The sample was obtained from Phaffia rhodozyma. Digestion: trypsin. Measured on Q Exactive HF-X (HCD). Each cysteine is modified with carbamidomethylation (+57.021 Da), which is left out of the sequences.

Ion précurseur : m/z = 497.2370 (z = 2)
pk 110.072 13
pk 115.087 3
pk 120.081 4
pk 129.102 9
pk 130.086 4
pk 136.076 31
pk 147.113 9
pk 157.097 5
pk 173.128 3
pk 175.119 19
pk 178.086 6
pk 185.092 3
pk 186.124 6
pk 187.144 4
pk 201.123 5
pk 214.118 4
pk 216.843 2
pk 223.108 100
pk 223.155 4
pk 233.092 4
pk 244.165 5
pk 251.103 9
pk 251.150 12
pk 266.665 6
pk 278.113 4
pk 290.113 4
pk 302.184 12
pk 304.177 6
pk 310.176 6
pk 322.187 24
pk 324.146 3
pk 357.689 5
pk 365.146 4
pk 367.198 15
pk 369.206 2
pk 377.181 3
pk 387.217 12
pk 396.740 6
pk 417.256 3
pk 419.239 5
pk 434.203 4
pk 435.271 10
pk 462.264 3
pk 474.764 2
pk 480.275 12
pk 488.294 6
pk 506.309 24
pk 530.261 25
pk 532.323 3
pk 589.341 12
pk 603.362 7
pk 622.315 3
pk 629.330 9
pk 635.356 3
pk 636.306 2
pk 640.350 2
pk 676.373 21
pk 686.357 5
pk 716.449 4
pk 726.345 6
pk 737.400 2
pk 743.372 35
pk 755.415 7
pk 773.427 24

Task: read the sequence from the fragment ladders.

The precursor's neutral mass is 992.459 Da, given m/z 497.2370 and charge 2+.

Series: y; read from: C-terminus; start: water plus a proton (19.018):
y1 147.113: +128.095 = K
y2 310.176: +163.063 = Y
y3 367.198: +57.022 = G
y4 530.261: +163.063 = Y
y5 629.330: +99.069 = V
y6 743.372: +114.042 = N
From the last y ion to the intact peptide (MH+): 250.09 = possibly S + Y

b ladder, read from the N-terminal end, beginning with a proton (1.007):
b2 251.103: +250.096 = possibly S + Y
b3 365.146: +114.043 = N

So far the sequence reads [250.096]NVYGYK, with masses in place of the unread parts.

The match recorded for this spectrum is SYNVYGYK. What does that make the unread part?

SY weighs 250.095, for the gap of 250.096.
Its calculated mass is 992.460 Da, and the precursor gives 992.459.

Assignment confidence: almost certain
Peaks accounted for: y1-H2O at 129.10, y1-NH3 at 130.09, Imm-Y at 136.08, y1 at 147.11, internal NV-CO at 186.12, internal NV at 214.12, a2 at 223.11, b2-H2O at 233.09, b2 at 251.10, internal YN at 278.11, y2 at 310.18, b3 at 365.15, y3 at 367.20, internal YNV at 377.18, internal NVYG at 434.20, y4 at 530.26, y5 at 629.33, y6-NH3 at 726.35, y6 at 743.37